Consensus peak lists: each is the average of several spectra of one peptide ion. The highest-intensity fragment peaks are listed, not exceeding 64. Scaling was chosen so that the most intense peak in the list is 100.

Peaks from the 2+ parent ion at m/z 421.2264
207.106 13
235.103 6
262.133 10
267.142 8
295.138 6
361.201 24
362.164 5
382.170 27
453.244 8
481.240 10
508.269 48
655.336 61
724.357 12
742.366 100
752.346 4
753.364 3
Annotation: [(262.133, "y2+"), (361.201, "y3+"), (508.269, "y4+"), (655.336, "y5+"), (742.366, "y6+"), (481.240, "b4+"), (724.357, "y6-H2O+"), (453.244, "a4+"), (207.106, "SF-CO internal"), (235.103, "SF internal"), (267.142, "FF-CO internal"), (295.138, "FF internal"), (362.164, "FVD internal"), (382.170, "SFF internal")]
Best candidate: VSFFVDK [99%]
Modified residues: none
Monoisotopic mass: 840.4382 Da
Intensity explained: 98%
Backbone bonds with an ion: 5 of 6
Order taken from the database: D6-K7

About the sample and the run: Material from Zea mays was analysed. The spectra were recorded with CID fragmentation.